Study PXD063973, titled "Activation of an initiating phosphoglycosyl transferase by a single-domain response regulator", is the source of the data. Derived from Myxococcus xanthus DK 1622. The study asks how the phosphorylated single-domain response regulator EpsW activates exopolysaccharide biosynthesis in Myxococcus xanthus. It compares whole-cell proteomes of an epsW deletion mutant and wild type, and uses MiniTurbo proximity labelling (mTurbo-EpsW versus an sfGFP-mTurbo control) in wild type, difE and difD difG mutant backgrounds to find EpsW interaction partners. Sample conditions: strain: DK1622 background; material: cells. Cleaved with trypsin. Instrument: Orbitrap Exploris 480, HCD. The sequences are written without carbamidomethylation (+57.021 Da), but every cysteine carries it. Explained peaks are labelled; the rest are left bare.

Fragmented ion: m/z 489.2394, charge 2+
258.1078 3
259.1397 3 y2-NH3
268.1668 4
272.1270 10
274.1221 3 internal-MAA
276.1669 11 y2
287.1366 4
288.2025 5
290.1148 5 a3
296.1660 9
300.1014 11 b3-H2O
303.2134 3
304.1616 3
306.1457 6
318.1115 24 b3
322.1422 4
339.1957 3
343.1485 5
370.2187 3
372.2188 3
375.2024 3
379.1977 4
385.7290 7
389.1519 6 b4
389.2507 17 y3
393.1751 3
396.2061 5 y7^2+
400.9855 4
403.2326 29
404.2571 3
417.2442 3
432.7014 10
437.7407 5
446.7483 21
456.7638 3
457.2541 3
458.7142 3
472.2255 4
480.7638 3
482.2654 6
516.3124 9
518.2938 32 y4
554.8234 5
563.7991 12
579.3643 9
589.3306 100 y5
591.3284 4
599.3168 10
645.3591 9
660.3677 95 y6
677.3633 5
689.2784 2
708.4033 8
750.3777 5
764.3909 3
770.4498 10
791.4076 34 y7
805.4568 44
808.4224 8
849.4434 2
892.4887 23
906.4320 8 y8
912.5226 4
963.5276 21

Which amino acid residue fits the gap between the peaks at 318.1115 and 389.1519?
The two peaks differ by 71.0404; this matches alanine (A), residue mass 71.0371.

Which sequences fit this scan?
ADMAAELTR, 0.99

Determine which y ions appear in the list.
y2, y3, y4, y5, y6, y7 and y8.

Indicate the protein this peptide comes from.
Serine/threonine kinase family protein (MXAN_4371, Q1D479), residues 344 to 352.

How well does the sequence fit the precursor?
Compared with the calculated m/z (489.2397), the error amounts to -0.5 ppm.